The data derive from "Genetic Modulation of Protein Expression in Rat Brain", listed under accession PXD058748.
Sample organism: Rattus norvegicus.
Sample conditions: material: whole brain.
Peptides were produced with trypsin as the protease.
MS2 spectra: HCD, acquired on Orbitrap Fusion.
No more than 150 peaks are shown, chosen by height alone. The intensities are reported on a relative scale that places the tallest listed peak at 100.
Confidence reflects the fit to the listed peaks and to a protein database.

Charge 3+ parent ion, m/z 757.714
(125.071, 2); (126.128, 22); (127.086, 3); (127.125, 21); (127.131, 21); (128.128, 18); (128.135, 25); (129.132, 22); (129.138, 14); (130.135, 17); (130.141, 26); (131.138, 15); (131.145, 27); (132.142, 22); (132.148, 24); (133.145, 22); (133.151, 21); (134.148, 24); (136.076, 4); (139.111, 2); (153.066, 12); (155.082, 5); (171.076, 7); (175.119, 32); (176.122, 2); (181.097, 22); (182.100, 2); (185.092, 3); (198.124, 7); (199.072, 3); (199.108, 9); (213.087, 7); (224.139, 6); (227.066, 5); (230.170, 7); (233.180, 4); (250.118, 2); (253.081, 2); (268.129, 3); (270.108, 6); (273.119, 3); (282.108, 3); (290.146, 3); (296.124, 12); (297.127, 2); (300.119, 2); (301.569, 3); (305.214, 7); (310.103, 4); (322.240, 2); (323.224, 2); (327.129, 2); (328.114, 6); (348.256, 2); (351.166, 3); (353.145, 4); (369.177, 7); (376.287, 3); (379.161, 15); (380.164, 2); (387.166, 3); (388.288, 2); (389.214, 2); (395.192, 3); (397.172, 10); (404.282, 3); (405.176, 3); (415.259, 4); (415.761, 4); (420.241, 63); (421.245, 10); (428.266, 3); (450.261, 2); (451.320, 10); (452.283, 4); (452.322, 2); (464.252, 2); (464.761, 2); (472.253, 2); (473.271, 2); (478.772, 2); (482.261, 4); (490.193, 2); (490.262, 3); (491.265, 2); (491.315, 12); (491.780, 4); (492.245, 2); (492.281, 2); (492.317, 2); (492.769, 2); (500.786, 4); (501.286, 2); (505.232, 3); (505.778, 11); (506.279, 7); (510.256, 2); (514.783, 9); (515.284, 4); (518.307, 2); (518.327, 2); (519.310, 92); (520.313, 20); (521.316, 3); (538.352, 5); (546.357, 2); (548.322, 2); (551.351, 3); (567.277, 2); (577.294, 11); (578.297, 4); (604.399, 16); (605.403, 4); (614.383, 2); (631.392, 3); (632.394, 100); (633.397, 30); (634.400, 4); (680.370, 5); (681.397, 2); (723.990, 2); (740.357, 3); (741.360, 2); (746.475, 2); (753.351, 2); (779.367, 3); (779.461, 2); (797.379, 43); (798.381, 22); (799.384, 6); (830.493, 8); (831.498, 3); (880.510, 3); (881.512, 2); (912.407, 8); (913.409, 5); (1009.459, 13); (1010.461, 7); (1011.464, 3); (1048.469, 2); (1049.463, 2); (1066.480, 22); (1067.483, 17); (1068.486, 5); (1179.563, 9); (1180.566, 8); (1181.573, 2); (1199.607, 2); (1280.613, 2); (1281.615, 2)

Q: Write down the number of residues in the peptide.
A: Peptide length = 18 residues.

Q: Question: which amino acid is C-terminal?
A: That is arginine (R).

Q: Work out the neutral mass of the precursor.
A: 2270.120 Da, the result of (m/z minus 1.00728) times 3.

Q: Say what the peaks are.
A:
| m/z | ion |
|---|---|
| 175.119 | y(1) |
| 290.146 | y(2) |
| 389.214 | y(3) |
| 490.262 | y(4) |
| 577.294 | y(5) |
| 740.357 | y(6) |
| 797.379 | y(7) |
| 912.407 | y(8) |
| 1009.459 | y(9) |
| 505.232 | y(9)++ |
| 1066.480 | y(10) |
| 1179.563 | y(11) |
| 1280.613 | y(12) |
| 420.241 | b(1) |
| 519.310 | b(2) |
| 632.394 | b(3) |
| 273.119 | y(2)-NH3 |
| 472.253 | y(4)-H2O |
| 779.367 | y(7)-H2O |
| 1048.469 | y(10)-H2O |
| 1049.463 | y(10)-NH3 |
| 614.383 | b(3)-H2O |
| 491.315 | a(2) |
| 604.399 | a(3) |
| 127.086 | internal GP-CO |
| 155.082 | internal GP |
| 185.092 | internal PD-CO |
| 213.087 | internal PD |
| 270.108 | internal GPD |
| 327.129 | internal GPDG |
| 136.076 | Imm-Y |
| 305.214 | intact tag |
| 126.128 | tag reporter |
| 127.125 | tag reporter |
| 127.131 | tag reporter |
| 128.128 | tag reporter |
| 128.135 | tag reporter |
| 129.132 | tag reporter |
| 129.138 | tag reporter |
| 130.135 | tag reporter |
| 130.141 | tag reporter |
| 131.138 | tag reporter |
| 131.145 | tag reporter |
| 132.142 | tag reporter |
| 132.148 | tag reporter |
| 133.145 | tag reporter |
| 133.151 | tag reporter |
| 134.148 | tag reporter |
| 176.122 | y(1) iso1 |
| 421.245 | b(1) iso1 |
| 491.265 | y(4) iso1 |
| 520.313 | b(2) iso1 |
| 521.316 | b(2) iso2 |
| 578.297 | y(5) iso1 |
| 605.403 | a(3) iso1 |
| 633.397 | b(3) iso1 |
| 634.400 | b(3) iso2 |
| 741.360 | y(6) iso1 |
| 798.381 | y(7) iso1 |
| 799.384 | y(7) iso2 |
| 913.409 | y(8) iso1 |
| 1010.461 | y(9) iso1 |
| 1011.464 | y(9) iso2 |
| 1067.483 | y(10) iso1 |
| 1068.486 | y(10) iso2 |
| 1180.566 | y(11) iso1 |
| 1181.573 | y(11) iso2 |
| 1281.615 | y(12) iso1 |

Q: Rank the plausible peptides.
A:
1. [TMTpro]-DVIPM[Oxidation]DTLGPDGYSTVDR, probability 0.90